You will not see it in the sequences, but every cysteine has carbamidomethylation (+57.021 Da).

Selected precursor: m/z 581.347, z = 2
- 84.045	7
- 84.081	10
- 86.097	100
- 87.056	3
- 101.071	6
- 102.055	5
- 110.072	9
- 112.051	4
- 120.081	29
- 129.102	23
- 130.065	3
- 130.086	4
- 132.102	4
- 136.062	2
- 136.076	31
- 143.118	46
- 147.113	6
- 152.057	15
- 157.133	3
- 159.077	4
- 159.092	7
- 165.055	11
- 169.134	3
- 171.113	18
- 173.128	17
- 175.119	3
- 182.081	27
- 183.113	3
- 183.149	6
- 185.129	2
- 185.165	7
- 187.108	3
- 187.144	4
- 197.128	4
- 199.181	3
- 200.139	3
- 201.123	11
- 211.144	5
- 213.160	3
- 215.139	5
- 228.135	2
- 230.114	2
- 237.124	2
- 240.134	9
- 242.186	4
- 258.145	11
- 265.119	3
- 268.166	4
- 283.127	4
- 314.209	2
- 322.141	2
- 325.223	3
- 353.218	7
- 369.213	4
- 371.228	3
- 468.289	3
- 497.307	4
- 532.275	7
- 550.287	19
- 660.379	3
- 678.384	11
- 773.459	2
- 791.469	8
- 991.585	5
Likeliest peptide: GLSLLKPLGTY
Certainty: 99%
Modifications: none; Molecular formula: C55H92N12O15; Bonds covered: 7 of 10; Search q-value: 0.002; Order not shown by the fragments: G1-L2, P7-G9
Labelled peaks: imm K-NH3 = 84.081; imm L/I = 86.097; imm Y = 136.076; a2 = 143.118; int. GT = 159.077; b2 = 171.113; int. LS-CO = 173.128; y1 = 182.081; int. LS-H2O = 183.113; int. PL-CO = 183.149; int. LS = 201.123; int. PL = 211.144; b3-H2O = 240.134; int. LK = 242.186; b3 = 258.145; y2-H2O = 265.119; int. PLG = 268.166; y2 = 283.127; int. LSL = 314.209; y3-H2O = 322.141; b4-H2O = 353.218; int. PLGT = 369.213; b4 = 371.228; y5-H2O = 532.275; y5 = 550.287; y6-H2O = 660.379; y6 = 678.384; y7-H2O = 773.459; y7 = 791.469; y9 = 991.585

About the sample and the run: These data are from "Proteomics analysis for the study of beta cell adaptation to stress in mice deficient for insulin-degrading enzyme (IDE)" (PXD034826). The sample was sourced from Mus musculus. The protease here was trypsin. Which instrument? timsTOF. Charge deconvolution was applied to those fragments whose charge was readable.